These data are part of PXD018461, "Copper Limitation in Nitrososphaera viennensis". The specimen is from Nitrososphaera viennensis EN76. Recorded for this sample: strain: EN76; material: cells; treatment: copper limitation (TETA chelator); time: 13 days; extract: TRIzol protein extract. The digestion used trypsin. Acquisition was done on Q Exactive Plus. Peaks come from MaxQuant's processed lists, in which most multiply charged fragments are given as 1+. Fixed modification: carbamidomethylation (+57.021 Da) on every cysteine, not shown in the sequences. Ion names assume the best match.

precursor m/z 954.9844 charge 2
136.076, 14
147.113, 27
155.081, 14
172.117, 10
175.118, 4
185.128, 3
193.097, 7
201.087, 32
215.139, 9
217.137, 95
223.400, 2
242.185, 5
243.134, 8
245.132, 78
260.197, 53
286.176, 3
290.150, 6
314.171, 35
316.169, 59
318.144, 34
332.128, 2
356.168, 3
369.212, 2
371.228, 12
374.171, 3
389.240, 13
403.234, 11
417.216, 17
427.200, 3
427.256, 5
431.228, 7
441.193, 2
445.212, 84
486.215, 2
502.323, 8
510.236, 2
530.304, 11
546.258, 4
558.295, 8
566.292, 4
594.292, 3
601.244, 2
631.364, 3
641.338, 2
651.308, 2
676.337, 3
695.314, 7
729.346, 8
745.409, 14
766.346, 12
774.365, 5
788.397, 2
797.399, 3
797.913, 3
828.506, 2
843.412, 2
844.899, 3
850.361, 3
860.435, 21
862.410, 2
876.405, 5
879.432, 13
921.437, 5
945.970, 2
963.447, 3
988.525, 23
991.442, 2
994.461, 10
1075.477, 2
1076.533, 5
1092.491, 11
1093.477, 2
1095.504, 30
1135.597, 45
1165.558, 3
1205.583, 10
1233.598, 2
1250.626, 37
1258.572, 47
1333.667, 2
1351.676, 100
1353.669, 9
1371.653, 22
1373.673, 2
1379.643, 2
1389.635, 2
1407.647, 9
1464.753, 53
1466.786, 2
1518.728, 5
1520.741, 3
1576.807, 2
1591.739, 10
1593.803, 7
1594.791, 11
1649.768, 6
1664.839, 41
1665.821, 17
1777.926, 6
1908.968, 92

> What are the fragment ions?
147.113	y1
260.197	y2
389.240	y3
502.323	y4
631.364	y5
745.409	y6
860.435	y7
988.525	y8
1135.597	y9
1250.626	y10
1351.676	y11
676.337	y11^2
1464.753	y12
1593.803	y13
797.399	y13^2
1664.839	y14
1777.926	y15
245.132	b2
316.169	b3
445.212	b4
558.295	b5
774.365	b7
921.437	b8
1407.647	b12
1520.741	b13
1649.768	b14
242.185	y2-18
371.228	y3-18
843.412	y7-17
1233.598	y10-17
1333.667	y11-18
788.397	y13-18^2
427.200	b4-18
641.338	b6-18
1389.635	b12-18
695.314	b12-18^2
217.137	a2
417.216	a4
530.304	a5
1379.643	a12
945.970	prec-18^2
1908.968	prec
185.128	int. LA
201.087	int. AE
215.139	int. IT
243.134	int. EI
314.171	int. LAE
427.256	int. LAEI

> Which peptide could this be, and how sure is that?
- MLAEITDFKDNELELK (almost certain, 99%)